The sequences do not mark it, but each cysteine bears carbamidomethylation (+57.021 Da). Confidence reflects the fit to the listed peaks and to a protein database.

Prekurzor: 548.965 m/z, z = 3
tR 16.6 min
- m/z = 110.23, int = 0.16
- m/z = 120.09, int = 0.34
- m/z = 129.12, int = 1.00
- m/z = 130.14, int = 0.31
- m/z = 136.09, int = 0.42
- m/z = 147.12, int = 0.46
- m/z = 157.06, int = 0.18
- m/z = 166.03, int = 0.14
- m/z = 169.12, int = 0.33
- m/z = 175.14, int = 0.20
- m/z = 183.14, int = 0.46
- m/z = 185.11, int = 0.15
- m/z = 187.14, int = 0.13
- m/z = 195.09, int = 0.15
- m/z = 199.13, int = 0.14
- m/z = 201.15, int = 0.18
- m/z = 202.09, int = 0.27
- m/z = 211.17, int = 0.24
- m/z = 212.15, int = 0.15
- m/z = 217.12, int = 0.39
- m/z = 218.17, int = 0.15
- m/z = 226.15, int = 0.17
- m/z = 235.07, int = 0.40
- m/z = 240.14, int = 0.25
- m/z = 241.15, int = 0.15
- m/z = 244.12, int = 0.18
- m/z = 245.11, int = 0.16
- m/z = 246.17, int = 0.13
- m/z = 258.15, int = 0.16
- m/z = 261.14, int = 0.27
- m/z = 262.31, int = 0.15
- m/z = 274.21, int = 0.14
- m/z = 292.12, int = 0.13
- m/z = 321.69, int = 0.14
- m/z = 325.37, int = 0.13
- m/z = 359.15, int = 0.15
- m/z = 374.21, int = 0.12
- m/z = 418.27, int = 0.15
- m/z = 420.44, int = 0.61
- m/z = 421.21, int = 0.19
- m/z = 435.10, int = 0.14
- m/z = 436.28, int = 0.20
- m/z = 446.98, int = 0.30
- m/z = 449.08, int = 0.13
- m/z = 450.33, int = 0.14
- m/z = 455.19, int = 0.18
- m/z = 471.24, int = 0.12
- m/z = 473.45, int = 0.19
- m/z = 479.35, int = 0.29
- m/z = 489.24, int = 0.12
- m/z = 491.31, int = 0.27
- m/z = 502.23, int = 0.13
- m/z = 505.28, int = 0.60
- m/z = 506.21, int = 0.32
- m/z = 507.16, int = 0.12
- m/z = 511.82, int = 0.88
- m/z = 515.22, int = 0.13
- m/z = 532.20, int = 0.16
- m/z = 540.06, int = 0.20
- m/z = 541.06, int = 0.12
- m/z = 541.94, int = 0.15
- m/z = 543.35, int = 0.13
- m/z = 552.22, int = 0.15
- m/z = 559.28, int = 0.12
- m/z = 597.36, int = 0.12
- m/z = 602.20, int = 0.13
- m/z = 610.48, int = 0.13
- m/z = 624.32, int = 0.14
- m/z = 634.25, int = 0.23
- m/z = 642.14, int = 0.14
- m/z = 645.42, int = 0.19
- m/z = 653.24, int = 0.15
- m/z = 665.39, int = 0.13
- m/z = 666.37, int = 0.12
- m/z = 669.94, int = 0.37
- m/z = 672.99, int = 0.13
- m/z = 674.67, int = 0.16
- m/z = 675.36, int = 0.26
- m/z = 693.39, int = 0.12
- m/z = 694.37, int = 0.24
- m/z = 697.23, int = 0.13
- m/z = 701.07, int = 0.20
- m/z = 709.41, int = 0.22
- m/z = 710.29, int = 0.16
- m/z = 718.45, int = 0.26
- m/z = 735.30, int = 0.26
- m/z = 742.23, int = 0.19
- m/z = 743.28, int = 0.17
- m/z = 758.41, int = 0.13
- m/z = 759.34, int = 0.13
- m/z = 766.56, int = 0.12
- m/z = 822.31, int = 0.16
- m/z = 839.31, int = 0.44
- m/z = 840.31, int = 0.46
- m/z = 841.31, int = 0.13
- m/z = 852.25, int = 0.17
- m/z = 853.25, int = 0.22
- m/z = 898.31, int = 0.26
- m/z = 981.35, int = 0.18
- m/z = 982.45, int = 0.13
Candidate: KEPSSLGSVGVTEINK
How sure: 99%
Mods: none
Formula: C70H121N19O26
Calculated mass: 1643.8730 Da
Share of listed intensity explained: 13%
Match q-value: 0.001
From protein: Uncharacterized protein C1orf226 (C1orf226, A1L170)
Organism: Homo sapiens
Order not shown by the fragments: K1-E2, P3-L6, G7-E13
Peak labels: y1-H2O 129.12 | y1 147.12 | y2 261.14 | b2-H2O 240.14 | y14(2+) 694.37 | b2 258.15 | b6-H2O 624.32 | y10(2+) 502.23 | y3 374.21

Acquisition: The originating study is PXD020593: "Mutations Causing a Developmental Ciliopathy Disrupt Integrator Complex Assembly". The study's record names Drosophila melanogaster and Homo sapiens. The study identifies INTS13 germline variants in families with an oral-facial-digital ciliopathy and tests how they affect Integrator complex assembly. These runs are affinity pull-downs from nuclear extracts of S2 cells expressing tagged wild-type INTS13, the two patient-derived INTS13 variants, or INTS15, compared with control pull-downs, to identify co-purifying Integrator subunits. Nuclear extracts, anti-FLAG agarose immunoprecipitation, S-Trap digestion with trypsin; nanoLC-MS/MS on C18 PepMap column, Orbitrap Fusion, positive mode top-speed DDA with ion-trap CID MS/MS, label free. Protease for the digest: trypsin. MS used: Orbitrap Fusion. Fragment m/z values are accurate only to about 0.5.